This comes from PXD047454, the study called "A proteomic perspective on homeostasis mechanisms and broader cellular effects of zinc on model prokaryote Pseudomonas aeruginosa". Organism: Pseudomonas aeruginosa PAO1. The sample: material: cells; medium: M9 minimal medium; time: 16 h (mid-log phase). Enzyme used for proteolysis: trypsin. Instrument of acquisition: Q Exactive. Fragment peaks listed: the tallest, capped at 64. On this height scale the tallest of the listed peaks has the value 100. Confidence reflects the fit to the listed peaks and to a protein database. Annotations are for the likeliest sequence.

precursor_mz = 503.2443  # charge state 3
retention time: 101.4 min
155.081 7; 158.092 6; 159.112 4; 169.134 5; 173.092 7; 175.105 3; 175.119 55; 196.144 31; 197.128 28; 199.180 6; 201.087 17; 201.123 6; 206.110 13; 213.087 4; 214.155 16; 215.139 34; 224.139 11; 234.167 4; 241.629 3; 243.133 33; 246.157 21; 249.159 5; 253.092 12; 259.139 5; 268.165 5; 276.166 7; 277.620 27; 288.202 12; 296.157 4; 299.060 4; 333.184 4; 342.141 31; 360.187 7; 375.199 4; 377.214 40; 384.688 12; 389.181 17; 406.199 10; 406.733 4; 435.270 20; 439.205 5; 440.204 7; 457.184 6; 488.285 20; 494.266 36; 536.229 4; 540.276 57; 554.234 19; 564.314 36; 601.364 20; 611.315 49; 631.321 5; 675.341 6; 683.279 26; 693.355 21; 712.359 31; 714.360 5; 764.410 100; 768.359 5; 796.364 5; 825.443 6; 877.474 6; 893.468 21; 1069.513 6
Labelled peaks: y1 = 175.119, y2 = 276.166, y3 = 377.214, y4 = 540.276, y5 = 611.315, y6 = 712.359, y7 = 825.443, y9 = 1069.513, b2 = 155.081, b4 = 439.205, b5 = 554.234, b5^2 = 277.620, b6 = 683.279, b6^2 = 342.141, b7 = 796.364, y1-17 = 158.092, y2-17 = 259.139, y3-17 = 360.187, b5-18 = 536.229, b8-18^2 = 440.204, internal-GFHD = 457.184
Peptide matches:
  PGFHDELTAYTTR (0.99)
Chemical formula: C67H98N18O22
Intensity explained: 39%
Bond coverage: 10 of 12
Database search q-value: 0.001
Source protein: Glutamate-1-semialdehyde 2,1-aminomutase (hemL, P48247)
Position in protein: 318-330
Precursor neutral mass: 1506.711 Da